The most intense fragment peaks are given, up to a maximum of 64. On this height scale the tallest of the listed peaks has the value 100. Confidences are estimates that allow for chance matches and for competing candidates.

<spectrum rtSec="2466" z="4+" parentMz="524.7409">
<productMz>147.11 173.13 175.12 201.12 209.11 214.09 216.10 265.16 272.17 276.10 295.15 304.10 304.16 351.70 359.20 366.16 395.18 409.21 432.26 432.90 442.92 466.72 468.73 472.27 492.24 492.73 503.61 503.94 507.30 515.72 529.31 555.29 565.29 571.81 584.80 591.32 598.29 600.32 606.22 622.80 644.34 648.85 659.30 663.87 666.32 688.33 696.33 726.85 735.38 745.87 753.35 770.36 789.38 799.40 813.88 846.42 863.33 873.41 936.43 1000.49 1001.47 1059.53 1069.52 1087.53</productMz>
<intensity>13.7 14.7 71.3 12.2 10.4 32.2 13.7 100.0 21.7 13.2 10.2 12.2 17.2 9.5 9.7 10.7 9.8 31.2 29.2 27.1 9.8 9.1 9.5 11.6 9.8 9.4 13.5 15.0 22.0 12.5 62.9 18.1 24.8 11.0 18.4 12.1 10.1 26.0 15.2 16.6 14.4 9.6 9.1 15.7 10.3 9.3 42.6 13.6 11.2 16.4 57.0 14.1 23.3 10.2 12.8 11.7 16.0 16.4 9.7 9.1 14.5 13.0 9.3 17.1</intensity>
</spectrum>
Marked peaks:
  175.12 y1
  216.10 int. TN
  265.16 y4²⁺
  276.10 a2
  304.10 b2
  304.16 y2
  432.26 y3
  492.24 y8-H2O²⁺
  492.73 y8-NH3²⁺
  529.31 y4
  565.29 y9²⁺
  598.29 y15³⁺
  606.22 b5
  622.80 y10²⁺
  644.34 y5
  696.33 y11²⁺
  745.87 y12²⁺
  789.38 y13²⁺
  873.41 y7
  1001.47 y8
Putative peptide: C[Carbamidomethyl]E[Methyl]TNSVFDKQNDDPKER (prob. 0.90)
Modified residues: carbamidomethylation on C1 and methylation on E2
Theoretical neutral mass: 2094.9276 Da
Share of listed intensity explained: 45%
Bond coverage: 13 of 16
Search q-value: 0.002
Protein match: Cilia- and flagella-associated protein 97 (CFAP97, Q9P2B7)
Precursor neutral mass: 2094.934 Da
Residues whose order the peaks leave open: C1-E2, T3-N4, N11-D12

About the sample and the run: In terms of species, the sample is from Homo sapiens. Protein digestion was performed with trypsin. Instrument and fragmentation method: Q Exactive HF, HCD.